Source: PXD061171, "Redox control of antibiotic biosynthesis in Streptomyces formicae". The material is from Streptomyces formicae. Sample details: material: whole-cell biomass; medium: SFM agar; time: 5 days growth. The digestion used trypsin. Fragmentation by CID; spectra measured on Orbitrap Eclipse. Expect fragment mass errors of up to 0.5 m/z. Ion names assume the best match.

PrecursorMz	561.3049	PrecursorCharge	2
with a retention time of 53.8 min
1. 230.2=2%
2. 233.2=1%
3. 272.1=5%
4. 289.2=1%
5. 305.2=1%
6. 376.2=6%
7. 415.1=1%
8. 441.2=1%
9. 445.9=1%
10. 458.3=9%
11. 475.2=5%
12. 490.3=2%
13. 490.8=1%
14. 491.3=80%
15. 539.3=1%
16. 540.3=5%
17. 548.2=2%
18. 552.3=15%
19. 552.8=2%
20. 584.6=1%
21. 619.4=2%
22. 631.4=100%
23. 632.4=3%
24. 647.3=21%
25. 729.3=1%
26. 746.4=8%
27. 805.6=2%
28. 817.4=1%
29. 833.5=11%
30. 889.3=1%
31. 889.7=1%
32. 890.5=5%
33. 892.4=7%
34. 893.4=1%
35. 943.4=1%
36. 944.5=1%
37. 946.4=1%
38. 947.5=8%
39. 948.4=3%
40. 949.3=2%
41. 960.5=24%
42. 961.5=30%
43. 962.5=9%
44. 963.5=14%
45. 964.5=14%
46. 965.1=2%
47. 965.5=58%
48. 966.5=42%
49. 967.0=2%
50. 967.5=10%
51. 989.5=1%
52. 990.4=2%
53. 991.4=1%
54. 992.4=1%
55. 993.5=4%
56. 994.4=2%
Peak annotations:
631.4  y6
491.3  b2
647.3  b4
552.3  p-H2O 2+
833.5  b5
458.3  y4-NH3
947.5  b7
746.4  y7
376.2  b1
890.5  b6
272.1  y3-NH3
475.2  y4
632.4  y6 M+1
948.4  b7 M+1
548.2  b3
619.4  a4
Proposed peptide: [TMTpro]-ADGVWGGR
Certainty: high, 99%
Monoisotopic mass: 1120.5950 Da
Explained intensity: 52%
Cleavages seen: 7 of 7
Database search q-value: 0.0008
From protein: Probable subtilase-type protease inhibitor (sti, A0A291Q0S2)
Position in protein: 113-120
Specificity: one end was not made by the enzyme
Residues whose order the peaks leave open: none